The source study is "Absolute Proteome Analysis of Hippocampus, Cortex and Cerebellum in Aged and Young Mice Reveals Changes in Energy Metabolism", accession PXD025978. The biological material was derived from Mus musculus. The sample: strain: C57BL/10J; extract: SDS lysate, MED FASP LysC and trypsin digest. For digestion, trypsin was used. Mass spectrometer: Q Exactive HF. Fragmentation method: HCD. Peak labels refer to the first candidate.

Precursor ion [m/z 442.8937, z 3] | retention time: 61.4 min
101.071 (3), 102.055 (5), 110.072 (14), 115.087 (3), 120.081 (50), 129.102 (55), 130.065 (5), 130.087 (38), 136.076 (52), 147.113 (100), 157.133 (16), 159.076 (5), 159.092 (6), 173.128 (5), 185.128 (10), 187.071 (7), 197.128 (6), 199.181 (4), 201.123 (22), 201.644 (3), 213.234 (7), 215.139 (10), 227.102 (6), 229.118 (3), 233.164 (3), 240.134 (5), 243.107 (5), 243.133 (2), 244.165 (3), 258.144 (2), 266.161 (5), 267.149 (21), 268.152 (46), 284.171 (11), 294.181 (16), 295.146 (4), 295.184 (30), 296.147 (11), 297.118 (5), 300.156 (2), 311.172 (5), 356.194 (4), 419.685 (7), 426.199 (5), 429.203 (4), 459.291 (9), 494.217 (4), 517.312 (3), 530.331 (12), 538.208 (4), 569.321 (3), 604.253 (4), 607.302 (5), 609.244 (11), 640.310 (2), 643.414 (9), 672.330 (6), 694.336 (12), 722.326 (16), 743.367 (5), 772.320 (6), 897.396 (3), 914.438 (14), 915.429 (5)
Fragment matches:
- y1, 147.113
- y2, 284.171
- y4, 569.321
- y5, 672.330
- y6, 743.367
- y7++, 429.203
- y8, 914.438
- b2, 185.128
- b3, 300.156
- y1-H2O, 129.102
- y1-NH3, 130.087
- y2-H2O, 266.161
- y2-NH3, 267.149
- y8-NH3, 897.396
- a2, 157.133
- int(GNA), 243.107
- int(LGNA), 356.194
- immonium H, 110.072
- immonium W, 159.092
Hits:
1. IADLGNACWVHK, firm, 99%
Mods: none
Chemical formula: C59H91N17O16S
Monoisotopic mass: 1325.6550 Da
Precursor mass error: +3.2 ppm
Share of listed intensity explained: 42%
Bonds covered: 9 of 11
Neutral mass: 1325.659 Da
Order taken from the database: I1-A2, W9-V10